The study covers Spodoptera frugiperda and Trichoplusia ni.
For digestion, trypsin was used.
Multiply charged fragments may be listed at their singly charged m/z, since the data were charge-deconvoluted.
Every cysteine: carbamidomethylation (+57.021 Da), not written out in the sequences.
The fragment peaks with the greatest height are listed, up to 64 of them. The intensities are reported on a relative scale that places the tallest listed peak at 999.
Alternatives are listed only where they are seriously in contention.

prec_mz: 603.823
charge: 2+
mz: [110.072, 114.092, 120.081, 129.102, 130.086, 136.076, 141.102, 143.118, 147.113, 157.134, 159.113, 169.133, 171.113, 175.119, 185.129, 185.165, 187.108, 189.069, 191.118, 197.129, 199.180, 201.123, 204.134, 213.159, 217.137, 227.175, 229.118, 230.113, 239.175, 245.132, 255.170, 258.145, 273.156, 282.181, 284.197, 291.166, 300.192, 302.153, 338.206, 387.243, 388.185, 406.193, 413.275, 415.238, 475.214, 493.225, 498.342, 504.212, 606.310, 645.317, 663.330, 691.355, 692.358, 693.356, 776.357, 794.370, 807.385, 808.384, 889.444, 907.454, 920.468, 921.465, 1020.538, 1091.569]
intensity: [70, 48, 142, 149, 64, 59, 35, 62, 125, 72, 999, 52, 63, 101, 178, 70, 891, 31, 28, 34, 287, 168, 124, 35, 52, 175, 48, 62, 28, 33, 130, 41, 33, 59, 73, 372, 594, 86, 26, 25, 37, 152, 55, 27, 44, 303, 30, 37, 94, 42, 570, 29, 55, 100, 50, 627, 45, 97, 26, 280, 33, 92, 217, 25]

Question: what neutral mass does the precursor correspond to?
Neutral mass = 2 × (m/z − 1.00728) = 1205.631 Da.

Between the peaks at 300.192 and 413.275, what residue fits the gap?
The observed gap, 113.083, agrees with the residue mass of leucine or isoleucine (L/I), 113.084.

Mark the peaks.
y1+ +K	147.11
y2+ +G	204.13
y3+ +S	291.17
y4+ +D	406.19
y5+ +S	493.23
y6+ +L	606.31
y7+ +G	663.33
y8+ +M	794.37
y9+ +L	907.45
y10+ +L	1020.54
b2+ +SV	187.11
b3+ +L	300.19
b4+ +L	413.28
y1-H2O+	129.10
y1-NH3+	130.09
y3-H2O+	273.16
y4-H2O+	388.19
y5-H2O+	475.21
y7-H2O+	645.32
y8-H2O+	776.36
y9-H2O+	889.44
b3-H2O+	282.18
a2+	159.11
int GL-CO	143.12
int GL	171.11
int VL-CO	185.17
int MG	189.07
int LL-CO	199.18
int LS	201.12
int VL	213.16
int LM-CO	217.14
int LL	227.18
int LM	245.13
int GLS	258.15
int LMG	302.15
int LLMG	415.24

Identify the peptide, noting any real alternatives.
SVLLMGLSDSGK
Confidence in the match: 99%

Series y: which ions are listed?
y1, y2, y3, y4, y5, y6, y7, y8, y9 and y10.

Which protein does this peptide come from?
Signal recognition particle receptor subunit beta (LOC118268861, A0A9R0EK65, Spodoptera frugiperda), residues 49 to 60 (not unique: other genes encoding it, 1).

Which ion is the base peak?
m/z 159.113, ion a2+, the first 2 residues (SV), charge 1+, minus CO.

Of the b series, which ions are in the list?
b2, b3 and b4.